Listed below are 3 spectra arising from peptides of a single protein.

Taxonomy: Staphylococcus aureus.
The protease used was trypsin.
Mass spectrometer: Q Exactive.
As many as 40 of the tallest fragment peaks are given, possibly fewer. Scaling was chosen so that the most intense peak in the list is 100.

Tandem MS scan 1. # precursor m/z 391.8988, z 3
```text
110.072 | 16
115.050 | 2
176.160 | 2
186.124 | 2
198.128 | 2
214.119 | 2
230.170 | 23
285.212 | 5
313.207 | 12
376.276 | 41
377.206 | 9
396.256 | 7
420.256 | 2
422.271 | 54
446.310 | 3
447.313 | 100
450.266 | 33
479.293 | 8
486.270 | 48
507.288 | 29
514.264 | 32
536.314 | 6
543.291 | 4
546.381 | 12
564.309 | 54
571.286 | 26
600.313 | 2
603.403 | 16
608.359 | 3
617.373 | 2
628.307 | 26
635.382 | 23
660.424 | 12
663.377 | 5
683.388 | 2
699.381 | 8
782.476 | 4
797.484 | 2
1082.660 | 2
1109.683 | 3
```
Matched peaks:
376.276	y1 +K[TMT6plex]
447.313	y2 +A
546.381	y3 +V
603.403	y4 +G
660.424	y5 +G
797.484	y6 +H
377.206	b1 +[TMT6plex]-M[Oxidation]
514.264	b2 +H
571.286	b3 +G
628.307	b4 +G
450.266	b2-64
507.288	b3-64
564.309	b4-64
663.377	b5-64
486.270	a2
543.291	a3
600.313	a4
115.050	GG internal
214.119	GGV internal
110.072	immonium H
230.170	whole tag
Rank 1: [TMT6plex]-M[Oxidation]HGGVAK[TMT6plex] (very strong)

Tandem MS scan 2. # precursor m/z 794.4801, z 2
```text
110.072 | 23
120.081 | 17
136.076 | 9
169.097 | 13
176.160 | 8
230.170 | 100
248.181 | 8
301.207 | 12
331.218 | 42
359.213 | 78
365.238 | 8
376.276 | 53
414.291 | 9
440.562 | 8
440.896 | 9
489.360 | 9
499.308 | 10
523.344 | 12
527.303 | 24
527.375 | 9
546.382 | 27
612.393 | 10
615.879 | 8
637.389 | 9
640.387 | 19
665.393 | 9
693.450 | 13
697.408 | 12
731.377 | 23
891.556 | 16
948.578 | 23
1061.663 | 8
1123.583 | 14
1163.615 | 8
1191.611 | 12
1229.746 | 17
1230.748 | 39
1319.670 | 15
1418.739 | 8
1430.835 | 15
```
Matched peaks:
376.276	y1 +K[TMT6plex]
489.360	y2 +I
546.382	y3 +G
693.450	y4 +F
891.556	y6 +PT
948.578	y7 +G
1061.663	y8 +L
1229.746	y10 +PA
359.213	b1 +[TMT6plex]-E
527.303	b3 +PA
640.387	b4 +L
697.408	b5 +G
331.218	a1
499.308	a3
612.393	a4
169.097	PA internal
120.081	immonium F
230.170	whole tag
Rank 1: [TMT6plex]-EPALGPTFGIK[TMT6plex] (very strong)

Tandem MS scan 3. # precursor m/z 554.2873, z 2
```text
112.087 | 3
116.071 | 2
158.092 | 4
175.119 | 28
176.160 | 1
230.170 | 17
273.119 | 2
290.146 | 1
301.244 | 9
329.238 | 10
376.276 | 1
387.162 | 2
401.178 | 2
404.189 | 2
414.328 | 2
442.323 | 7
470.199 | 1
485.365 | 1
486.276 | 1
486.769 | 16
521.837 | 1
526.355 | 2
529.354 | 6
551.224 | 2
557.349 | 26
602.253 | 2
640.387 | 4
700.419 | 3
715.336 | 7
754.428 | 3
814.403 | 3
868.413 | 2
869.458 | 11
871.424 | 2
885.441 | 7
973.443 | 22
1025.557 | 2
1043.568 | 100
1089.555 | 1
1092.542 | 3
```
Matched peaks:
175.119	y1 +R
290.146	y2 +D
404.189	y3 +N
551.224	y4 +M[Oxidation]
329.238	b1 +[TMT6plex]-V
442.323	b2 +L
557.349	b3 +D
158.092	y1-17
273.119	y2-17
387.162	y3-17
602.253	y5-64
715.336	y6-64
640.387	b4-64
754.428	b5-64
869.458	b6-64
301.244	a1
414.328	a2
529.354	a3
112.087	immonium R-17
230.170	whole tag
Rank 1: [TMT6plex]-VLDM[Oxidation]NDR (very strong)

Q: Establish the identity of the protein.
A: Formate--tetrahydrofolate ligase (fhs, Q99TD2).

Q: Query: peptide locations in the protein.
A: EPALGPTFGIK (95-105), VLDMNDR (166-172), MHGGVAK (336-342).

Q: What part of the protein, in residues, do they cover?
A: 25 of 555 residues covered (5%).